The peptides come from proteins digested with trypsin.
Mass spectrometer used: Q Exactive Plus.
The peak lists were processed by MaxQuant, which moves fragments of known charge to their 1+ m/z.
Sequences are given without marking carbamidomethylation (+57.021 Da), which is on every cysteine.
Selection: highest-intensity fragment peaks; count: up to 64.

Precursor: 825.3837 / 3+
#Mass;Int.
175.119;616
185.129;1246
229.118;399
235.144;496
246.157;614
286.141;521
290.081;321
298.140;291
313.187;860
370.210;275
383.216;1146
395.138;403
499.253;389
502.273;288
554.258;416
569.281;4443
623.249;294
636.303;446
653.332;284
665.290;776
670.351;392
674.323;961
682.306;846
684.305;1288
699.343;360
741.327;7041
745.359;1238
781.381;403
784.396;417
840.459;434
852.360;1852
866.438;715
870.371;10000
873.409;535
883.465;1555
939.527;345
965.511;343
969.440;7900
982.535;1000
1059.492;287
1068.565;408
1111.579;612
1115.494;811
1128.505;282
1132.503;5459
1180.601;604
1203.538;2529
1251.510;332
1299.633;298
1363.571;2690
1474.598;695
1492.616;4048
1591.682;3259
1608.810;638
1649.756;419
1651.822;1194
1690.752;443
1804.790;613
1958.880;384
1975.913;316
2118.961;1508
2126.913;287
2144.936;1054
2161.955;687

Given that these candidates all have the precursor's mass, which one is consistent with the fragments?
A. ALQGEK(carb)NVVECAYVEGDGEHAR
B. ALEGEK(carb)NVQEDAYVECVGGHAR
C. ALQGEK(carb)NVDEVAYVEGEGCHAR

The peptide is ALQGEK(carb)NVVECAYVEGDGEHAR (A).

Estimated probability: 0.90
Peaks accounted for: y_1 at 175.119, b_2 at 185.129, internal VE at 229.118, y_2 at 246.157, internal VEG at 286.141, internal EC at 290.081, b_3 at 313.187, b_4 at 370.210, y_3 at 383.216, internal CAY at 395.138, b_5 at 499.253, y_5 at 569.281, b_11++ at 636.303, b_6-NH3 at 653.332, b_6 at 670.351, y_6 at 684.305, y_7 at 741.327, b_7 at 784.396, y_8-H2O at 852.360, b_8-NH3 at 866.438, y_8 at 870.371, b_8 at 883.465, b_9-NH3 at 965.511, y_9 at 969.440, b_9 at 982.535, b_10 at 1111.579, y_10 at 1132.503, y_11 at 1203.538, y_12 at 1363.571, y_13-H2O at 1474.598, y_13 at 1492.616, y_14 at 1591.682, y_15 at 1690.752, y_16 at 1804.790, y_17-NH3 at 1958.880, y_17 at 1975.913, y_19-NH3 at 2144.936, y_19 at 2161.955